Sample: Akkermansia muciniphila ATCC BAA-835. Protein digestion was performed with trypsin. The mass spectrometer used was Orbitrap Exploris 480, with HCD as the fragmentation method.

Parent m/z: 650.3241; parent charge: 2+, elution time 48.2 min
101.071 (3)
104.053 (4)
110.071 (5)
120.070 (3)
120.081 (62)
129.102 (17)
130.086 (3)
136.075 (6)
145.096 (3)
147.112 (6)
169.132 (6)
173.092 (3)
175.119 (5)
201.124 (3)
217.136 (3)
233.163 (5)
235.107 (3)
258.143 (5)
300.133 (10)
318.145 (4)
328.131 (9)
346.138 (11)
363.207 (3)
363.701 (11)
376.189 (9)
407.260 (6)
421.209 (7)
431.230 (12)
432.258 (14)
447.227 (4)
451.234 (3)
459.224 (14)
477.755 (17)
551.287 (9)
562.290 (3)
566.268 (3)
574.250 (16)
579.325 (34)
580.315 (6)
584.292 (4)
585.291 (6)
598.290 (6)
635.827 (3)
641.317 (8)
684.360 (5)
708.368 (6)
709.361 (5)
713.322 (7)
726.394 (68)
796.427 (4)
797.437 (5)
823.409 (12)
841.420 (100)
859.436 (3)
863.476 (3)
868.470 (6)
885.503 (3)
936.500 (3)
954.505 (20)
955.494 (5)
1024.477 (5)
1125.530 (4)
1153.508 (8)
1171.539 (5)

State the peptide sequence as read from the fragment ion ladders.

Converting the precursor at m/z 650.3241 (2+) to neutral mass gives 1298.634 Da.

Reading from the C-terminal end, the y series starts at water plus a proton (19.018):
y1 147.112: +128.094 = K
y3 432.258: +285.146 = a gap that fits E + R, or V + W (order open)
y4 579.325: +147.067 = F
y5 726.394: +147.069 = F
y6 841.420: +115.026 = D
y7 954.505: +113.085 = L/I
Delta mass, final y ion to intact peptide (MH+): 345.14 = a gap (residues unknown)

Series: b; read from: N-terminus; start: a proton (1.007):
b(n) 346.138: +345.131 = a gap (residues unknown)
b(n) 459.224: +113.086 = L/I
b(n) 574.250: +115.026 = D
b(n) 1024.477: +450.227 = a gap (residues unknown)
Going from the last b ion to the whole peptide (MH+ minus water): 257.15 = a gap that fits E + K, or R + T (order open)

From b 1024.477, y 432.258 and the neutral mass: 156.09 = R
From b 1024.477, y 147.112 and the neutral mass: 129.06 = E

Putting the steps together: [345.131 Da]LDFFREK. This is not a full sequence. Mass does not tell L from I, so L stands for either.

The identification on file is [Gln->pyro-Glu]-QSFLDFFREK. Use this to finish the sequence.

[Gln->pyro-Glu]-QSF weighs 345.132, for the gap of 345.131.
Its calculated mass is 1298.630 Da, and the precursor gives 1298.634.

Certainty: secure, 99%
Ions assigned:
101.071 → imm Q
120.081 → imm F
129.102 → y1-H2O+
130.086 → y1-NH3+
147.112 → y1+
235.107 → internal SF
258.143 → y2-H2O+
318.145 → a3+
328.131 → b3-H2O+
346.138 → b3+
363.701 → y5++
376.189 → internal FLD
421.209 → y6++
431.230 → a4+
432.258 → y3+
459.224 → b4+
477.755 → y7++
551.287 → y8++
562.290 → y4-NH3+
566.268 → internal DFFR
574.250 → b5+
579.325 → y4+
641.317 → precursor-H2O++
709.361 → y5-NH3+
726.394 → y5+
823.409 → y6-H2O+
841.420 → y6+
936.500 → y7-H2O+
954.505 → y7+
1024.477 → b8+